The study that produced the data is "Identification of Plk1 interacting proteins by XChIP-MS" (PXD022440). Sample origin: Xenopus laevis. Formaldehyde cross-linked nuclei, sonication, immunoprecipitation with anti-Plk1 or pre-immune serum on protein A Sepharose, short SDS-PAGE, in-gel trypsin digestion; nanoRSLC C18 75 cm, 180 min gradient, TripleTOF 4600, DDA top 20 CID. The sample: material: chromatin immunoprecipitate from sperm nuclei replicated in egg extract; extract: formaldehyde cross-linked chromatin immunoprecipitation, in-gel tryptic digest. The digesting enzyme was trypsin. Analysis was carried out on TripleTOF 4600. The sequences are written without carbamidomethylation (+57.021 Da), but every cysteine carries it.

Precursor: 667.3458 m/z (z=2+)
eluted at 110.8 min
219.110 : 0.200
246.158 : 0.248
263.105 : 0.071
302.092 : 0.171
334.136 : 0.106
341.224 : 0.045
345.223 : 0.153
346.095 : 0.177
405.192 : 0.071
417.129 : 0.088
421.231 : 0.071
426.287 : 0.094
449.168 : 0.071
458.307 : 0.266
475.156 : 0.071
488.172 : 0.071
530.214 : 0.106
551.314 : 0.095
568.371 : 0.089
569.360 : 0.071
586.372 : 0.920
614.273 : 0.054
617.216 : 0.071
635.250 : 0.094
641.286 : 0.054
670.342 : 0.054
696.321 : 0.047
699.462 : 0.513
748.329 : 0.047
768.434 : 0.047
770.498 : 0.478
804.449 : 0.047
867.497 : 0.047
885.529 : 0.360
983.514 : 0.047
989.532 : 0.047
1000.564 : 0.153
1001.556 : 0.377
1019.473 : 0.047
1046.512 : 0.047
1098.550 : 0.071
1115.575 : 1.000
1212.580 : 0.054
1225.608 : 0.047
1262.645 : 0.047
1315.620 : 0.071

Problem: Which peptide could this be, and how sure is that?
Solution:
- AFDDDAIQLVAR	very high

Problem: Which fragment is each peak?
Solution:
ion	m/z
b2	219.110
y2	246.158
internal FD	263.105
b3	334.136
y3	345.223
internal DDDA	417.129
b4	449.168
y4	458.307
y5	586.372
b6-18	617.216
y6	699.462
b7	748.329
y7	770.498
y8-18	867.497
y8	885.529
y9-17	983.514
y9	1000.564
y10-17	1098.550
y10	1115.575
y11	1262.645

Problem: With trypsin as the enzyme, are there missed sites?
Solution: No missed sites.